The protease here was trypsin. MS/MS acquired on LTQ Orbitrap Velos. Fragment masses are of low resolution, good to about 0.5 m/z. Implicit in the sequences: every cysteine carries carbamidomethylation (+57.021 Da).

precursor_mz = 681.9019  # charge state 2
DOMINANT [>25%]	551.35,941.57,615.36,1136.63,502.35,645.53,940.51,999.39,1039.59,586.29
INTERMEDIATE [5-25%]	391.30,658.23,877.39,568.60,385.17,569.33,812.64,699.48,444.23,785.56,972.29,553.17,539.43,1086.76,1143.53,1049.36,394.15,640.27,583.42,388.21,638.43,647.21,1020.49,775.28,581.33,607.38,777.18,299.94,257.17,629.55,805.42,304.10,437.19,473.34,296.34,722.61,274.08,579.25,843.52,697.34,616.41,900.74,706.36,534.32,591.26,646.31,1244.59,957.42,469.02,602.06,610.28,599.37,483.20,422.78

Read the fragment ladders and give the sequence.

Precursor at m/z 681.9019 and 2+, hence neutral mass 1361.789 Da.

y series, C-terminal end first, starting from the mass of water plus a proton (19.018):
y(n) 391.30: +372.28 = a mass that would fit W + W
y(n) 551.35: +160.05 = C(+57.02)
y(n) 940.51: +389.16 = residues not identified by this step
y(n) 1039.59: +99.08 = V
y(n) 1136.63: +97.04 = P
Step from the final y ion to the whole peptide (MH+): 226.17 = a gap that may be E + P, or L/I + L/I (this step gives no order)

b ladder, starting at 1.007 for a proton, read from the N-terminus:
b(n) 586.29: +585.28 = residues not identified by this step
b(n) 699.48: +113.19 = L/I
b(n) 812.64: +113.16 = L/I

b 586.29 plus y 940.51 differs from the neutral mass plus two protons by 163.00 = Y

Partial sequence: [226.17]PVYLLC[372.28]. Leu and Ile weigh the same, so both are written L.

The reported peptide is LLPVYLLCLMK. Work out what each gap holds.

LL accounts for the 226.17 gap (calc. 226.168).
LMK accounts for the 372.28 gap (calc. 372.220).
Peptide mass: 1361.781 Da (calculated).

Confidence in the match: confident
Fragment ions: 296.34 a3, 391.30 y3, 534.32 y4-NH3, 551.35 y4, 586.29 b5, 699.48 b6, 812.64 b7, 940.51 y7, 1039.59 y8, 1136.63 y9